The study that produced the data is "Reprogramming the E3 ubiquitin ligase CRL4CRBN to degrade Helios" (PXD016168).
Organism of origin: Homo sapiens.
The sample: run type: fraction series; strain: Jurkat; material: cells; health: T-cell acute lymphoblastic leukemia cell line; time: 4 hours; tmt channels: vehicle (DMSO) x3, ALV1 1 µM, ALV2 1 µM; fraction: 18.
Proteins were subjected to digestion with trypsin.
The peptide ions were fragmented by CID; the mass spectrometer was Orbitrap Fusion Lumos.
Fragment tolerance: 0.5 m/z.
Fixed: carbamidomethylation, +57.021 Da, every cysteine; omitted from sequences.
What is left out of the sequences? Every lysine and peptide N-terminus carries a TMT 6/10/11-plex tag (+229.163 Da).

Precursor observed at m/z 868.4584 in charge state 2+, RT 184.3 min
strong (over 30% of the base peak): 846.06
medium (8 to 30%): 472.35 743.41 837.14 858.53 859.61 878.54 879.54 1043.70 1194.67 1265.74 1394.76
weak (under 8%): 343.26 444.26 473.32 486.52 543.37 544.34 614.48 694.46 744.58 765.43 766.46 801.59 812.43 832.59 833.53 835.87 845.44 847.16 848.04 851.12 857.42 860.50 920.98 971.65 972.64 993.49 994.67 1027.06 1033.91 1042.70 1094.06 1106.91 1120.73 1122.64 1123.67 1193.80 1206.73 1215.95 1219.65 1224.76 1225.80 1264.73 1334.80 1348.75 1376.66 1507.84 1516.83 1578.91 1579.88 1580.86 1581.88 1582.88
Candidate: LEAAEDIAYQLS[Formyl]R
Confidence in the match: more likely than not
Assignments: 343.26 b1 | 444.26 a2 | 472.35 b2 | 473.32 b2 iso1 | 543.37 b3 | 544.34 b3 iso1 | 614.48 b4 | 694.46 y5 | 743.41 b5 | 744.58 b5 iso1 | 765.43 y6 | 766.46 y6 iso1 | 858.53 b6 | 859.61 parent-H2O++ | 878.54 y7 | 971.65 b7 | 993.49 y8 | 1042.70 b8 | 1122.64 y9 | 1264.73 y11 | 1376.66 y12-NH3